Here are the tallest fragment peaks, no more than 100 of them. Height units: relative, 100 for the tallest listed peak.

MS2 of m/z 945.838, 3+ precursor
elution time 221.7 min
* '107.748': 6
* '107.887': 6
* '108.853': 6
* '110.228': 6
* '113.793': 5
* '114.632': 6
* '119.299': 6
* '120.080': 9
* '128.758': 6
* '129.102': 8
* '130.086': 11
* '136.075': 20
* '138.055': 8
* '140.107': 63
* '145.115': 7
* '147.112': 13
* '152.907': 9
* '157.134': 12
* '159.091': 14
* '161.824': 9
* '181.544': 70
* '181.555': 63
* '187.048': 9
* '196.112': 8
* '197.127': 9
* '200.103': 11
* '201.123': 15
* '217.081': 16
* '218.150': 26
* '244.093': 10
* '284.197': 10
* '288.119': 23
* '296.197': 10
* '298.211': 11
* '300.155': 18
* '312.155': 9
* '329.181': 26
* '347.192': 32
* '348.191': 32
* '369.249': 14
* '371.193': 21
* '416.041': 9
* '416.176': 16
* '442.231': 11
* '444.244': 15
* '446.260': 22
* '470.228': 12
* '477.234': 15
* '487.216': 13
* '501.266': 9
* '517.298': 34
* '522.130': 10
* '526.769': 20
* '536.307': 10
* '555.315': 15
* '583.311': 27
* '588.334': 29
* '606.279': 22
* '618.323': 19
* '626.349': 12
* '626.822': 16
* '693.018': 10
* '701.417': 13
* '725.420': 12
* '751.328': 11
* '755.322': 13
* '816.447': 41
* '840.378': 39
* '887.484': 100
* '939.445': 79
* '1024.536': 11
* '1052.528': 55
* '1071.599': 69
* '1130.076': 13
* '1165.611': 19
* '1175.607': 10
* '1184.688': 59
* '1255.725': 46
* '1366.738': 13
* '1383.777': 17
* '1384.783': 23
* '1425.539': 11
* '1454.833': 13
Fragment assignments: {"147.112": "y_1 +K", "218.150": "y_2 +A", "347.192": "y_3 +E", "446.260": "y_4 +V", "517.298": "y_5 +A", "588.334": "y_6 +A", "701.417": "y_7 +L", "816.447": "y_8 +D", "887.484": "y_9 +A", "444.244": "y_9++", "1071.599": "y_10 +K(prop)", "536.307": "y_10++", "1184.688": "y_11 +I", "1255.725": "y_12 +A", "1383.777": "y_13 +Q", "1454.833": "y_14 +A", "348.191": "b_2 +YK(prop)", "477.234": "b_3 +E", "606.279": "b_4 +E", "840.378": "b_6 +YA", "939.445": "b_7 +V", "470.228": "b_7++", "1052.528": "b_8 +L", "526.769": "b_8++", "1165.611": "b_9 +I", "583.311": "b_9++", "626.822": "b_10++ +S", "129.102": "y_1-H2O", "130.086": "y_1-NH3", "201.123": "y_2-NH3", "329.181": "y_3-H2O", "751.328": "b_5-H2O", "1024.536": "a_8", "200.103": "internal-AQ", "217.081": "internal-SE", "284.197": "internal-AVL", "288.119": "internal-SEA", "298.211": "internal-IK(prop)", "300.155": "internal-ADL", "369.249": "internal-AIK(prop)", "371.193": "internal-K(prop)AD", "416.176": "internal-SEAQ", "136.075": "immonium Y", "1384.783": "y_13 M+1"}
Candidate peptides:
1) YK(prop)EEYAVLISEAQAIK(prop)ADLAAVEAK [probable]
PTMs: propionylation on K2 and propionylation on K16 | Calculated monoisotopic mass: 2834.4953 Da | Share of listed intensity explained: 68% | Backbone bonds with an ion: 22 of 24 | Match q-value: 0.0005 | Precursor neutral mass: 2834.492 Da

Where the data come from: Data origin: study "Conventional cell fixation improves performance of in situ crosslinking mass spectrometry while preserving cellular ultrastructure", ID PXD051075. Organisms in this study: Escherichia coli and Homo sapiens. The sample: strain: A549; material: cells; treatment: 4% formaldehyde fixation; dose: 1 mM labeling reagent; time: 30 min labeling; medium: Ham's F-12K with 10% FBS. Proteolytic enzyme: trypsin. Acquisition: HCD on Orbitrap Eclipse.